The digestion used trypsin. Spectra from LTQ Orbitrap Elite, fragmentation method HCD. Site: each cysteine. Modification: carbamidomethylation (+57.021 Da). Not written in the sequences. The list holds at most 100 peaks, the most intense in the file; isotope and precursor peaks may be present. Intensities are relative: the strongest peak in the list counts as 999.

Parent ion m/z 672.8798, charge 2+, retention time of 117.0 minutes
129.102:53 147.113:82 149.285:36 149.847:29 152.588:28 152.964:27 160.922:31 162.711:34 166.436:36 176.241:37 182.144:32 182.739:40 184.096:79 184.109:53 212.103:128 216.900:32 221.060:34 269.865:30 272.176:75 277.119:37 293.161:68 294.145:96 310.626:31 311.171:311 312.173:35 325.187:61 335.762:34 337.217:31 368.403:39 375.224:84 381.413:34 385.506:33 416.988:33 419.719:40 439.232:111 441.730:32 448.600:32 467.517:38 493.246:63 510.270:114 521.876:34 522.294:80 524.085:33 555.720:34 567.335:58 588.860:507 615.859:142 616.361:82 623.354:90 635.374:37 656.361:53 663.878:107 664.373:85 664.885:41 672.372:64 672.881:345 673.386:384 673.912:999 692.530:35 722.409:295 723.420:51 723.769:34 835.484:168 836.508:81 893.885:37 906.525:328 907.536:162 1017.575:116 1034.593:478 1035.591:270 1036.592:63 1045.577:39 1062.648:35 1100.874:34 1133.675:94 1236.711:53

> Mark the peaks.
147.113 = y1 +K | 375.224 = y2 +K[Succinyl] | 522.294 = y3 +F | 635.374 = y4 +L | 722.409 = y5 +S | 835.484 = y6 +I | 906.525 = y7 +A | 1034.593 = y8 +Q | 1133.675 = y9 +V | 567.335 = y9 2+ | 615.859 = y10 2+ +P | 212.103 = b2 +NP | 311.171 = b3 +V | 439.232 = b4 +Q | 510.270 = b5 +A | 623.354 = b6 +I | 129.102 = y1-H2O | 1017.575 = y8-NH3 | 293.161 = b3-H2O | 294.145 = b3-NH3 | 493.246 = b5-NH3 | 184.109 = a2 | 663.878 = precursor-H2O 2+ | 672.881 = precursor 2+ | 325.187 = int. PVQ | 312.173 = b3 iso1 | 616.361 = y10 2+ iso1 | 673.386 = precursor 2+ iso1 | 907.536 = y7 iso1 | 1035.591 = y8 iso1 | 1036.592 = y8 iso2

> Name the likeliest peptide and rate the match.
NPVQAISLFK[Succinyl]K
Confidence: probable, 95%

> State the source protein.
Heme A synthase COX15 (COX15, P40086), residues 272 to 282.

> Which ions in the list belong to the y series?
y1, y2, y3, y4, y5, y6, y7, y8, y9 and y10.

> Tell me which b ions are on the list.
b2, b3, b4, b5 and b6.

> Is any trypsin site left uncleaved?
Missed cleavages: none.